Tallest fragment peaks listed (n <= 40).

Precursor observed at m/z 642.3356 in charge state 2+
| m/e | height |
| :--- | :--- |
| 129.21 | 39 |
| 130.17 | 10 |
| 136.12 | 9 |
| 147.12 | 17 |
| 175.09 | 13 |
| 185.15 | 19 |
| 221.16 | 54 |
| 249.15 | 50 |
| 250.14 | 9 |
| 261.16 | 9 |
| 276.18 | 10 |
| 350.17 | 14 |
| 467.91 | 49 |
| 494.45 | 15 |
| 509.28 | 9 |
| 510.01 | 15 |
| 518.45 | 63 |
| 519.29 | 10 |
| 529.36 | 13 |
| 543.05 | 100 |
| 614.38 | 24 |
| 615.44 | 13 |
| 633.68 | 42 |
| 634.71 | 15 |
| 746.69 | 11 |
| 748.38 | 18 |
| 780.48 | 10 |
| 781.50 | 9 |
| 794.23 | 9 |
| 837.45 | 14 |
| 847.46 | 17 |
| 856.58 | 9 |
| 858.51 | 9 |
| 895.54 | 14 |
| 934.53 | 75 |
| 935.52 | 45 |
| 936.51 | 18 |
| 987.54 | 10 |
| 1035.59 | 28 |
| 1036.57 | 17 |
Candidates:
* TFTPYERLEK | 99%
Elemental formula: C59H90N14O18
Precursor mass error: +0.7 ppm
Share of listed intensity explained: 58%
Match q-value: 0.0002
Protein match: Unconventional myosin-X (Myo10, F8VQB6)
Location: 1874-1883
Observed mass: 1282.657 Da
Residues the ladder does not order: T1-F2, Y5-R7
Peak identities:
* 129.21 = y1-H2O
* 136.12 = imm. Y
* 147.12 = y1
* 221.16 = a2
* 249.15 = b2
* 276.18 = y2
* 350.17 = b3
* 467.91 = y7^2
* 518.45 = y8^2
* 633.68 = precursor-H2O^2
* 837.45 = y6
* 895.54 = b7
* 934.53 = y7
* 935.52 = y7 iso1
* 1035.59 = y8
* 1036.57 = y8 iso1

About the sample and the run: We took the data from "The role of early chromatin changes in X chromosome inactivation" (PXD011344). The sample was sourced from Mus musculus. Nuclear extracts, anti-FLAG M2 magnetic bead IP, on-bead trypsin/LysC digestion, C18 StageTip desalting; nano-LC on 50 cm C18 column, 100 min gradient, Orbitrap Fusion with HCD fragmentation and ion trap MS2; label-free quantification. Conditions of this sample: strain: TX1072 female embryonic stem cell line or derived clone; material: embryonic stem cell nuclear extract; extract: anti-FLAG immunoprecipitation, on-bead digest. Digestion: trypsin. The fragmentation method was HCD, and the measurements were made on Orbitrap Fusion. MS2 resolution: low (0.5 m/z tolerance).